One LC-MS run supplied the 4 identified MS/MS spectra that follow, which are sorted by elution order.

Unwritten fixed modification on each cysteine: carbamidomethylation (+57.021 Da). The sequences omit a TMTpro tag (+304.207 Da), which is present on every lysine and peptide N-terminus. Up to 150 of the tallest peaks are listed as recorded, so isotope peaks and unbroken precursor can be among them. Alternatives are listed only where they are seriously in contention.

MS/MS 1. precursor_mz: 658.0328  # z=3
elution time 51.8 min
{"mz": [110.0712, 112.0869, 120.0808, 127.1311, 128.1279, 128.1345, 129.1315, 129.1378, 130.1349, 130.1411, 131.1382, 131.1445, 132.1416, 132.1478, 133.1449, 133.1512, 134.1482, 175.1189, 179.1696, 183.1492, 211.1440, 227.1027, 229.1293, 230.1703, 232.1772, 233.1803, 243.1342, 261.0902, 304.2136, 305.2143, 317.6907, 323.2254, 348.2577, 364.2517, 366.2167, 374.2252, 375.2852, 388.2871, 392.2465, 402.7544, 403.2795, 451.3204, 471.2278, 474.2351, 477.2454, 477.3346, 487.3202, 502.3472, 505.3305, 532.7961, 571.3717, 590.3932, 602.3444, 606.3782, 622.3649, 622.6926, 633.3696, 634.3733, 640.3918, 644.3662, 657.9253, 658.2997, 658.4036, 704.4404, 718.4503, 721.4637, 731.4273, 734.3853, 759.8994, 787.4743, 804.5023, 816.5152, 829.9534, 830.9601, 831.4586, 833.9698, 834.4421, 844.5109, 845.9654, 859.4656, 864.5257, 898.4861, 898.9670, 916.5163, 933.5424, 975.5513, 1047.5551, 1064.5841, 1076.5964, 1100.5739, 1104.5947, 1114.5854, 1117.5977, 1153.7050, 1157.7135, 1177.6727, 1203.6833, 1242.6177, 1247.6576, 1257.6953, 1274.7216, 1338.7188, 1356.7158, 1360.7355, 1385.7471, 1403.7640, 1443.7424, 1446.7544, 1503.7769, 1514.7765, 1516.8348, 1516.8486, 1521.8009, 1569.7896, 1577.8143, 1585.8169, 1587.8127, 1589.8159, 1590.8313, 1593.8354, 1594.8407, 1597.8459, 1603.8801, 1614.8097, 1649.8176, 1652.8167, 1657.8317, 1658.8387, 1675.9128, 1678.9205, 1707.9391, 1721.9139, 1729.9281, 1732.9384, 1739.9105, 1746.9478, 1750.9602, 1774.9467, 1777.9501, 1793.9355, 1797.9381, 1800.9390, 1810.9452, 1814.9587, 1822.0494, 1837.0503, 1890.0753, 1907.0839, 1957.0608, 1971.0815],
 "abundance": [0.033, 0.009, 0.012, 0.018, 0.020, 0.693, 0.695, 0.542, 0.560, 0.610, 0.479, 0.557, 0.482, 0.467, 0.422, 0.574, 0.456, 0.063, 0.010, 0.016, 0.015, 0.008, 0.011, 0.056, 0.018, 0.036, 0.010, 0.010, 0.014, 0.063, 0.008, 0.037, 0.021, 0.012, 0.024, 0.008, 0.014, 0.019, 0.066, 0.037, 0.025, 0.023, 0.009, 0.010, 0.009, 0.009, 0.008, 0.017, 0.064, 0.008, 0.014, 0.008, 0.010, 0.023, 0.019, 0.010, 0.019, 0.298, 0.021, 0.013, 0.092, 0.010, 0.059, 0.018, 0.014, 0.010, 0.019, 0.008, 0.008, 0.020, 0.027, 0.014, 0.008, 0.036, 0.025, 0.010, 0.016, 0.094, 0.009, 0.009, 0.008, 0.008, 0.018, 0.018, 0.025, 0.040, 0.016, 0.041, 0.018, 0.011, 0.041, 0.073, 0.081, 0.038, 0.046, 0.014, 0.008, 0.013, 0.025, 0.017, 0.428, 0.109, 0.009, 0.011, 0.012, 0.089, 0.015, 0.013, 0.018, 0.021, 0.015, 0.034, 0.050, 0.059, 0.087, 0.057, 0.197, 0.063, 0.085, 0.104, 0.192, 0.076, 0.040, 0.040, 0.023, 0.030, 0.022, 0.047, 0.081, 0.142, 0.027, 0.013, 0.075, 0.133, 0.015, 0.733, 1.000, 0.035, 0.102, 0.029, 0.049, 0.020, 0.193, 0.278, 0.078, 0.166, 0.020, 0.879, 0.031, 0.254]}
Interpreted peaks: 175.1189 y1 +R, 304.2136 y2(2+) +K, 721.4637 y3 +N, 1338.7188 y8, 734.3853 y9(2+) +E, 392.2465 b1 +S, 505.3305 b2 +L, 634.3733 b3 +E, 731.4273 b4 +P, 844.5109 b5 +L, 975.5513 b6 +M, 1104.5947 b7 +E, 590.3932 y2-NH3, 704.4404 y3-NH3, 804.5023 y4-CH4SO, 933.5424 y5-CH4SO, 1064.5841 y6-CH4SO, 1177.6727 y7-CH4SO, 1274.7216 y8-CH4SO, 1403.7640 y9-CH4SO, 1516.8486 y10-CH4SO, 487.3202 b2-H2O, 364.2517 a1, 477.3346 a2, 606.3782 a3, 816.5152 a5, 1076.5964 a7, 112.0869 imm. R-NH3, 305.2143 cleaved tag, 127.1311 reporter ion, 128.1279 reporter ion, 128.1345 reporter ion, 129.1315 reporter ion, 129.1378 reporter ion, 130.1349 reporter ion, 130.1411 reporter ion, 131.1382 reporter ion, 131.1445 reporter ion, 132.1416 reporter ion, 132.1478 reporter ion, 133.1449 reporter ion, 133.1512 reporter ion, 134.1482 reporter ion
Best hit: SLEPLMEM[+15.9949]NKR
Assignment confidence: probable
Mods: oxidation on M8
Intensity explained: 54%
Cleavages seen: 10 of 10
Residues the ladder does not order: none

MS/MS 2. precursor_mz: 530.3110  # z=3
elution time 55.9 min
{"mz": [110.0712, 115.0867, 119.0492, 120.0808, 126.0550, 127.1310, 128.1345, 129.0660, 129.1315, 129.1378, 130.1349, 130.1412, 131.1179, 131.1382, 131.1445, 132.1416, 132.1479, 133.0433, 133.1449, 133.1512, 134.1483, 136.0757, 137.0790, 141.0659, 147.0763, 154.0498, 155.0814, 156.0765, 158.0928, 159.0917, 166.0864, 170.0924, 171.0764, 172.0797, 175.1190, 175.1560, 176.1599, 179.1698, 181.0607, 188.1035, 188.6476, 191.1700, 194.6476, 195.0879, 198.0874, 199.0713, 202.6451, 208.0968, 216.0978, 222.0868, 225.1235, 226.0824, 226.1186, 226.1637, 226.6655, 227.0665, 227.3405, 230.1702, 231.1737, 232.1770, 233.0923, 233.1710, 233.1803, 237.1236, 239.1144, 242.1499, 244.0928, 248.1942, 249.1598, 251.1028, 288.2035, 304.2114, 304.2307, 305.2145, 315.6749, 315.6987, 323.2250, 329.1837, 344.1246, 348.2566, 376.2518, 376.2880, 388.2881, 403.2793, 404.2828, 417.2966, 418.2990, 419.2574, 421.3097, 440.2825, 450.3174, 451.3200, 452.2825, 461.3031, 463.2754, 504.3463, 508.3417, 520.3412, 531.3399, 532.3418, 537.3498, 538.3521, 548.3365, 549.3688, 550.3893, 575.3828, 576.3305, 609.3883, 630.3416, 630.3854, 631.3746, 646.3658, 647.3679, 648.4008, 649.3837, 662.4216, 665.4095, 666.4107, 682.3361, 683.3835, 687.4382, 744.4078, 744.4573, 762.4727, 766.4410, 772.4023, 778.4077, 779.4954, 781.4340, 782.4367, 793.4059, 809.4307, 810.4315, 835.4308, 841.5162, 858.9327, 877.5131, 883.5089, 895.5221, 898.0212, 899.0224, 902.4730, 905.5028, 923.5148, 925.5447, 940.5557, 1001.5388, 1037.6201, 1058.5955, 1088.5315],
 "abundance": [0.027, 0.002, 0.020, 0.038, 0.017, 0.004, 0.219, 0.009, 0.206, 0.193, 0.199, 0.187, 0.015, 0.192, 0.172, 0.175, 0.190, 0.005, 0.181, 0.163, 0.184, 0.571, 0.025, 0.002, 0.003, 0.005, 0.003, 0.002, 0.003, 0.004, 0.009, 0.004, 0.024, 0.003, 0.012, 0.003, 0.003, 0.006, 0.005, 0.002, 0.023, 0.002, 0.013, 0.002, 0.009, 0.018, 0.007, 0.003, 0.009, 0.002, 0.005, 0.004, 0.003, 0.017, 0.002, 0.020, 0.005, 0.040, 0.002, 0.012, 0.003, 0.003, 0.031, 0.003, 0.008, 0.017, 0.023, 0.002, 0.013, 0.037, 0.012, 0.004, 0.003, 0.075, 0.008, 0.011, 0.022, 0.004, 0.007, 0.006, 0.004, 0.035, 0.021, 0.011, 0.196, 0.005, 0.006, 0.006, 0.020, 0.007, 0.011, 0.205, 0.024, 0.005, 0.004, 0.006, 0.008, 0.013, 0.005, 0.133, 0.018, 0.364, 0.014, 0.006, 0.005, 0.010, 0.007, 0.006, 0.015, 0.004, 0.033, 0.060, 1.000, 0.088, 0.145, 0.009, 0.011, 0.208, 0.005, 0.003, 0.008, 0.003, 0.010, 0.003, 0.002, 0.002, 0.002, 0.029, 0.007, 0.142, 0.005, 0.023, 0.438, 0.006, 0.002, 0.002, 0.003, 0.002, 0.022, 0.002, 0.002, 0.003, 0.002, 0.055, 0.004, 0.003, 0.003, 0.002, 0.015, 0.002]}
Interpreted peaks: 451.3200 y1 +K, 226.1637 y1(2+), 538.3521 y2 +S, 666.4107 y3 +Q, 779.4954 y4 +I, 404.2828 b1 +V, 532.3418 b2 +Q, 647.3679 b3 +D, 810.4315 b4 +Y, 923.5148 b5 +I, 520.3412 y2-H2O, 648.4008 y3-H2O, 649.3837 y3-NH3, 762.4727 y4-NH3, 630.3416 b3-NH3, 793.4059 b4-NH3, 905.5028 b5-H2O, 376.2880 a1, 504.3463 a2, 782.4367 a4, 895.5221 a5, 188.1035 int. QS-CO, 198.0874 int. QS-H2O, 216.0978 int. QS, 242.1499 int. IQ, 244.0928 int. QD, 329.1837 int. IQS, 136.0757 imm. Y, 305.2145 cleaved tag, 127.1310 reporter ion, 128.1345 reporter ion, 129.1315 reporter ion, 129.1378 reporter ion, 130.1349 reporter ion, 130.1412 reporter ion, 131.1382 reporter ion, 131.1445 reporter ion, 132.1416 reporter ion, 132.1479 reporter ion, 133.1449 reporter ion, 133.1512 reporter ion, 134.1483 reporter ion, 137.0790 imm. Y iso1, 226.6655 y1(2+) iso1
Best hit: VQDYIQSK
Assignment confidence: secure
Mods: only the fixed ones
Intensity explained: 86%
Cleavages seen: 7 of 7
Residues the ladder does not order: none

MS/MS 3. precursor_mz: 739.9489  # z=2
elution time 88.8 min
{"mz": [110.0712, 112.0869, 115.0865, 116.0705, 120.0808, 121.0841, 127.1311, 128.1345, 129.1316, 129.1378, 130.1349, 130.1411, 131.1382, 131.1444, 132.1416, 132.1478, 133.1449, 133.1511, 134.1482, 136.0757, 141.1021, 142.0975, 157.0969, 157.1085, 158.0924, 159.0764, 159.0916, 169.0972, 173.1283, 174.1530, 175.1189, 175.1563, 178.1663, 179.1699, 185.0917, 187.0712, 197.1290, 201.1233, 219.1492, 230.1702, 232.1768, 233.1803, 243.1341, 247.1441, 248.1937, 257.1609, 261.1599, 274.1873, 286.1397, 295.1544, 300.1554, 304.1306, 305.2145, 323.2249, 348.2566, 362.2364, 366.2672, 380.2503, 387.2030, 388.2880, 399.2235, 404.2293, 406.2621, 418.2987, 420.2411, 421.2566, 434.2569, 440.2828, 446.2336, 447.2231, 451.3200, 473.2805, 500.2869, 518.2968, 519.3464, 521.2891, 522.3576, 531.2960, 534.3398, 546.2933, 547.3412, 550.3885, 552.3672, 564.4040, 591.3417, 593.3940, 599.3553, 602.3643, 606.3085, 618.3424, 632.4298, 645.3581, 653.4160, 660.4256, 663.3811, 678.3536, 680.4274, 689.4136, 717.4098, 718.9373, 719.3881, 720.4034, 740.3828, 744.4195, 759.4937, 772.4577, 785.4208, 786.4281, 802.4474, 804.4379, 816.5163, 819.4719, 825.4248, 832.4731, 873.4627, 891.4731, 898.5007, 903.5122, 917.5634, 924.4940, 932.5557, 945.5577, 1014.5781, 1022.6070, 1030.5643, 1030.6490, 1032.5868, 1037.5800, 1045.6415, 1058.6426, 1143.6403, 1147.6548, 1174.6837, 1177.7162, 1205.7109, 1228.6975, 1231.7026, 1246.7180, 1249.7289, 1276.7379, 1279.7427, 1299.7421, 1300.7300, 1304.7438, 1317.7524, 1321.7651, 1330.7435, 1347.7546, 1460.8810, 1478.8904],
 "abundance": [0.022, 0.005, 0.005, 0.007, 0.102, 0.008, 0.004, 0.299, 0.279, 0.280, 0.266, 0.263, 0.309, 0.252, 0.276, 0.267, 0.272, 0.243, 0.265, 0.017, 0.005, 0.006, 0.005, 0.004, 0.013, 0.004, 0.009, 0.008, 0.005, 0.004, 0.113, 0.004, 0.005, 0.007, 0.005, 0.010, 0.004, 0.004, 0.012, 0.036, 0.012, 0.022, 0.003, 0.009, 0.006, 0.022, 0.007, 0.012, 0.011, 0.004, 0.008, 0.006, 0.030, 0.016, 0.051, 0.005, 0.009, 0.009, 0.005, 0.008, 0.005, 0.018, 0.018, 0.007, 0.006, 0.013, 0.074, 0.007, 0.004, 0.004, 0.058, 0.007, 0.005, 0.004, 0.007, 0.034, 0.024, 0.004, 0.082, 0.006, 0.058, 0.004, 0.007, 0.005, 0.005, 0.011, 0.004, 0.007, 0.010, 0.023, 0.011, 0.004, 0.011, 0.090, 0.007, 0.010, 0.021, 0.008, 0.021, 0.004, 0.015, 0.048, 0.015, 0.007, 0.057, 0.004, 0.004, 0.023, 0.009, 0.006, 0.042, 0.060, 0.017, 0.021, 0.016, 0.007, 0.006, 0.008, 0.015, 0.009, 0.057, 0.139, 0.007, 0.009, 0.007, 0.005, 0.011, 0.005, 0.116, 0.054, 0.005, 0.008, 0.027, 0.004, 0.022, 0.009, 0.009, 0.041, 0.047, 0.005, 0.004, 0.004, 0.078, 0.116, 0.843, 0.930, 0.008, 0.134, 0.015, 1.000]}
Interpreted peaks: 175.1189 y1 +R, 274.1873 y2 +V, 421.2566 y3 +F, 534.3398 y4 +I, 663.3811 y5 +E, 720.4034 y6 +G, 819.4719 y7 +V, 932.5557 y8 +I, 1045.6415 y9 +L, 434.2569 b1 +E, 547.3412 b2 +L, 660.4256 b3 +I, 759.4937 b4 +V, 816.5163 b5 +G, 945.5577 b6 +E, 1058.6426 b7 +I, 1205.7109 b8 +F, 157.1085 y1-H2O, 158.0924 y1-NH3, 257.1609 y2-NH3, 404.2293 y3-NH3, 802.4474 y7-NH3, 406.2621 a1, 519.3464 a2, 632.4298 a3, 917.5634 a6, 1030.6490 a7, 1177.7162 a8, 1478.8904 precursor, 286.1397 int. VGE, 300.1554 int. GEI, 399.2235 int. IVGE, 447.2231 int. GEIF, 112.0869 imm. R-NH3, 120.0808 imm. F, 305.2145 cleaved tag, 127.1311 reporter ion, 128.1345 reporter ion, 129.1316 reporter ion, 129.1378 reporter ion, 130.1349 reporter ion, 130.1411 reporter ion, 131.1382 reporter ion, 131.1444 reporter ion, 132.1416 reporter ion, 132.1478 reporter ion, 133.1449 reporter ion, 133.1511 reporter ion, 134.1482 reporter ion, 121.0841 imm. F iso1
Best hit: ELIVGEIFVR
Assignment confidence: secure
Mods: only the fixed ones
Intensity explained: 64%
Cleavages seen: 9 of 9
Residues the ladder does not order: none

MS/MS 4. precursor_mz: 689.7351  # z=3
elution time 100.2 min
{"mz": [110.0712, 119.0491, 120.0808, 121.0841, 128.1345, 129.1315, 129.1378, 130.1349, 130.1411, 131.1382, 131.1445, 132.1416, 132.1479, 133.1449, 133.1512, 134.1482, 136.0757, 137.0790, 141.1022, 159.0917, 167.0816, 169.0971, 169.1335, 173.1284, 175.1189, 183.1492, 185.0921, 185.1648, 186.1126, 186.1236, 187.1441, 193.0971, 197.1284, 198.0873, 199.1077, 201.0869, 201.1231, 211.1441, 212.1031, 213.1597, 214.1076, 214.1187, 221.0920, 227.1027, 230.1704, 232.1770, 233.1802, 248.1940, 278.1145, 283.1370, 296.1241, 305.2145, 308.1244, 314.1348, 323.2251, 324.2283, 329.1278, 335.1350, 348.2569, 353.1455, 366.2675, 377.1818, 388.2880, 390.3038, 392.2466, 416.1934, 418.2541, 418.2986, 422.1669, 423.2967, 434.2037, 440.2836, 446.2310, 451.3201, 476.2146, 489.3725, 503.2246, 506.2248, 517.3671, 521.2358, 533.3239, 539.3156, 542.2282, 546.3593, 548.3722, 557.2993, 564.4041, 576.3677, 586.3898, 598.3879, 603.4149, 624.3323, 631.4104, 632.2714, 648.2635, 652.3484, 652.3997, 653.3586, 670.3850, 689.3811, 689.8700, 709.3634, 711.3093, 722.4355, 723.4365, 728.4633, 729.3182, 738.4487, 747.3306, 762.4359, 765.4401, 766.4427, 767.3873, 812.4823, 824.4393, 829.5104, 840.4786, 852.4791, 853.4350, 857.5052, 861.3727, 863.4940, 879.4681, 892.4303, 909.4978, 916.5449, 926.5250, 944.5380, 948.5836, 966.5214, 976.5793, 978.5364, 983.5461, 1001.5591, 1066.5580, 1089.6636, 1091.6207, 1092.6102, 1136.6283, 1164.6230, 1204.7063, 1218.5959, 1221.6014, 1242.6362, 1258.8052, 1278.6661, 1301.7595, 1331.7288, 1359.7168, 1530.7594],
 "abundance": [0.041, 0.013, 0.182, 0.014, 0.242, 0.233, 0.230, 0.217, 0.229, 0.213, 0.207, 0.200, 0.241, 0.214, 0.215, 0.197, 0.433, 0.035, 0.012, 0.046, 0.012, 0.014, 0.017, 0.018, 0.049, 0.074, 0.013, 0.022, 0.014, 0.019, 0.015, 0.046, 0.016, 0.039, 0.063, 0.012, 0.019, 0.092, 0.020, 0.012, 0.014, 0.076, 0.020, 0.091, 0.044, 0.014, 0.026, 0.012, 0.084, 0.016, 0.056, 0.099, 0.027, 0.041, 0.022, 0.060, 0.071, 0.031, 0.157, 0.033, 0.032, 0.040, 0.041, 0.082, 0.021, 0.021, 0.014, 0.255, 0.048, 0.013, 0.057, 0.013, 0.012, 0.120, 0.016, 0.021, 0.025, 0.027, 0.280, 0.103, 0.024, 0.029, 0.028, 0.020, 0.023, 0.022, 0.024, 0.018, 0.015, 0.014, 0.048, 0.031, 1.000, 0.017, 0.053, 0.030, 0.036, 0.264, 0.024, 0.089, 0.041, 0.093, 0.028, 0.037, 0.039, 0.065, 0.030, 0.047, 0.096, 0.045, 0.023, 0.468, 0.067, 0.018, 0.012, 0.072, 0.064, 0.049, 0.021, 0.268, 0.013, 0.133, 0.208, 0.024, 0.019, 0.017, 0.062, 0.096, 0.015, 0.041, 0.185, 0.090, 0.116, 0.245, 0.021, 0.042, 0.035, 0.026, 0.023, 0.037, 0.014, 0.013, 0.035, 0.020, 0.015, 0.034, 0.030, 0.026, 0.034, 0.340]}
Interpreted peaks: 175.1189 y1 +R, 652.3484 y6, 709.3634 y7 +G, 879.4681 y9 +LG, 978.5364 y10 +V, 1091.6207 y11 +L, 1204.7063 y12 +L, 1301.7595 y13 +P, 392.2466 b1 +S, 539.3156 b2 +F, 653.3586 b3 +N, 766.4427 b4 +I, 863.4940 b5 +P, 976.5793 b6 +L, 1089.6636 b7 +L, 738.4487 a4, 948.5836 a6, 278.1145 int. GGY, 324.2283 int. IPL, 335.1350 int. GGGY, 423.2967 int. PLLV, 120.0808 imm. F, 136.0757 imm. Y, 305.2145 cleaved tag, 128.1345 reporter ion, 129.1315 reporter ion, 129.1378 reporter ion, 130.1349 reporter ion, 130.1411 reporter ion, 131.1382 reporter ion, 131.1445 reporter ion, 132.1416 reporter ion, 132.1479 reporter ion, 133.1449 reporter ion, 133.1512 reporter ion, 134.1482 reporter ion, 121.0841 imm. F iso1, 137.0790 imm. Y iso1
Best hit: SFNIPLLVLGGGGYTVR
Assignment confidence: secure
Mods: only the fixed ones
Intensity explained: 46%
Cleavages seen: 11 of 16
Residues the ladder does not order: L9-G10, G12-V16

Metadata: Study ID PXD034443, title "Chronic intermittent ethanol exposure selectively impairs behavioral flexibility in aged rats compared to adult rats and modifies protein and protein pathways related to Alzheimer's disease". Sample: Rattus norvegicus. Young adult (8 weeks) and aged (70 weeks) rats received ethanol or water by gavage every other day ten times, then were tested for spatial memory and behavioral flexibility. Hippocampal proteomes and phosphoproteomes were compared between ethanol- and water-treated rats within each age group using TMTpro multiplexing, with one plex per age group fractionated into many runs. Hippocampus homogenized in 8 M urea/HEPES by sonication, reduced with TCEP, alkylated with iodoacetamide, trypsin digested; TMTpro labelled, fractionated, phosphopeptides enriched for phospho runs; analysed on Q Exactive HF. Experimental condition: material: hippocampus; time: aged (70 weeks old at start); tmt mix: ethanol gavage and water gavage rats; fraction: 6. Protease: trypsin. Recorded on Q Exactive HF.